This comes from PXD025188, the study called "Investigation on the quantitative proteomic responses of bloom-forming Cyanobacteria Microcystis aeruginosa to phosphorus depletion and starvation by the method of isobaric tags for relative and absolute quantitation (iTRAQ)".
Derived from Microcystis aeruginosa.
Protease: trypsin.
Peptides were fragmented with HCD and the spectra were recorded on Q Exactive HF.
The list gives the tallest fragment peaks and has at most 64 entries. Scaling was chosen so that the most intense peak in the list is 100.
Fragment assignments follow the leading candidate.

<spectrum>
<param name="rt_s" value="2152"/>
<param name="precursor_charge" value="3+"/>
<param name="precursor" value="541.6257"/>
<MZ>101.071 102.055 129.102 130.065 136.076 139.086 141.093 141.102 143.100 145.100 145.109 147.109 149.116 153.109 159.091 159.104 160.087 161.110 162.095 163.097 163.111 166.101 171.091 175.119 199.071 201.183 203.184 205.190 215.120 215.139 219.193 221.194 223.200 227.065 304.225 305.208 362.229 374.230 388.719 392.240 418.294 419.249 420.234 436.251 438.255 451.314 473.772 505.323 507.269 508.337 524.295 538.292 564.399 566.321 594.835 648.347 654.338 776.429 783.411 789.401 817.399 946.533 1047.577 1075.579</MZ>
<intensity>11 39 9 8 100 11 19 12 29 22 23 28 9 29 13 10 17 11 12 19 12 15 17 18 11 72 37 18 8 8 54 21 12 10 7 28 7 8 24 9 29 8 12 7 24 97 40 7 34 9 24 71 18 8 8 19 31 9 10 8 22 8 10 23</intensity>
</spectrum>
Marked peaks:
102.055	imm. E
159.091	imm. W
305.208	whole tag
388.719	b3^2+
438.255	b4^2+
473.772	b5^2+
538.292	b6^2+
594.835	b7^2+
776.429	b3
946.533	b5
1047.577	a6
1075.579	b6
Peptide matches: {"(itraq8)-RWEVAEILTDS": "very likely"}
Modifications: an iTRAQ 8-plex tag on the N-terminus
Calculated mass: 1621.8618 Da
Precursor mass error: -4.0 ppm
Backbone bonds with an ion: 5 of 10
Order taken from the database: R1-E3, L8-S11